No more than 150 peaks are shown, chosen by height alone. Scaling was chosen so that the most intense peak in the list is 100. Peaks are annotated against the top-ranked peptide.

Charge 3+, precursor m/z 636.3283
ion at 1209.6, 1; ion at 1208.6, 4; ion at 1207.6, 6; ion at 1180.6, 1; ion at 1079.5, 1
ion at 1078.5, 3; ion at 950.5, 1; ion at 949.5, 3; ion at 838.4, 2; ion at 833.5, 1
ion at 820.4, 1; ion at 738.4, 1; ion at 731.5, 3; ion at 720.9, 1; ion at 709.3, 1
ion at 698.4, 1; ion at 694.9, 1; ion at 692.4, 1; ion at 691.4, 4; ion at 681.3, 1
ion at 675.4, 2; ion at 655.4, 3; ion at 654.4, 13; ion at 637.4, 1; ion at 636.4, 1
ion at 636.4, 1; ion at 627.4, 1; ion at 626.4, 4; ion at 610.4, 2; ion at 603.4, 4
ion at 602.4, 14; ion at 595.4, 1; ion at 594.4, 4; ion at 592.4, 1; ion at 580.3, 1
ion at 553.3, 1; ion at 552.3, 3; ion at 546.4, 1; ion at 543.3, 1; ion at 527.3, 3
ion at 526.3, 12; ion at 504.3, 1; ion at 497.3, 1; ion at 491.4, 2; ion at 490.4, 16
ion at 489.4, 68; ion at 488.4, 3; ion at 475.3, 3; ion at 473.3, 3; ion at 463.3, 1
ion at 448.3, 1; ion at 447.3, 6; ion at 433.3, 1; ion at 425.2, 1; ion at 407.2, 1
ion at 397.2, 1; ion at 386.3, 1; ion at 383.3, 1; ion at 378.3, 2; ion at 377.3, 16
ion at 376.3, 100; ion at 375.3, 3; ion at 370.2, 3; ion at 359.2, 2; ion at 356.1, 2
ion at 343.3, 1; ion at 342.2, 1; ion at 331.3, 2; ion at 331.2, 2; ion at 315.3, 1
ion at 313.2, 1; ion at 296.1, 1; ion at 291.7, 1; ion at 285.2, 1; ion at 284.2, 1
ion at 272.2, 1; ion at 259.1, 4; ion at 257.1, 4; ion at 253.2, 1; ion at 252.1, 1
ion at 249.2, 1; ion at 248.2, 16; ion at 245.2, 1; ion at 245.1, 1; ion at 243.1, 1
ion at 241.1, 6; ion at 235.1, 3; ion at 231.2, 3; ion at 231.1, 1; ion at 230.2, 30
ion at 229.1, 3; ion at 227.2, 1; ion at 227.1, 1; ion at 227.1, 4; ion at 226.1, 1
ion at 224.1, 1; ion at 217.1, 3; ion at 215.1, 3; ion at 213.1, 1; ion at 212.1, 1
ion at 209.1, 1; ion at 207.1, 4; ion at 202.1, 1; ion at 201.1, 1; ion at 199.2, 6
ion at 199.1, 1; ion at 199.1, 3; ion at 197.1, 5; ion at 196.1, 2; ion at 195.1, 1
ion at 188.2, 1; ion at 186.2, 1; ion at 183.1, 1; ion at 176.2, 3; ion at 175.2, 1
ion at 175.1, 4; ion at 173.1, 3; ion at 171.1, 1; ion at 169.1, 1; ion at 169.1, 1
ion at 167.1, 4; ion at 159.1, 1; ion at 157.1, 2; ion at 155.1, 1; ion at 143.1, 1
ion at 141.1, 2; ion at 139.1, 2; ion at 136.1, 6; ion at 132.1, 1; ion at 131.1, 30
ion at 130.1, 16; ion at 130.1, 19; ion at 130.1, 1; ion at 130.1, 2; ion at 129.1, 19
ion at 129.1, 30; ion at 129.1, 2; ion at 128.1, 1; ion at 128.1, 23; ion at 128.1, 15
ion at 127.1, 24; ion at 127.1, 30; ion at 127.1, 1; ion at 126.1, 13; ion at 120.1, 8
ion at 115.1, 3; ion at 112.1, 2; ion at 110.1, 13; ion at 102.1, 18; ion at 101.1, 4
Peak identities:
136.1 → imm(Y)
359.2 → y1-NH3+
376.3 → y1+
377.3 → y1+ isotope
488.4 → b3+
489.4 → y2+
490.4 → y2+ isotope
602.4 → y3+
603.4 → y3+ isotope
731.5 → b5+
Top candidate: [TMT6plex]-GSNNEMVT[Phospho]YILK[TMT6plex]
Confidence in the match: 0.95
Modifications: a TMT 6/10/11-plex tag on the N-terminus, phosphorylation on T8 and a TMT 6/10/11-plex tag on K12
Formula: C75[13C]8H138N17[15N]2O27PS
Intensity explained: 29%
Bonds covered: 5 of 11

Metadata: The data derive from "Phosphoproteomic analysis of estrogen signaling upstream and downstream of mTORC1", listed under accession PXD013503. Organism of origin: Homo sapiens. Sample details: strain: MCF-7; material: cells; mixed conditions: estrogen; estrogen plus rapamycin. Source instrument: Q Exactive. Fragment masses are of low resolution, good to about 0.5 m/z.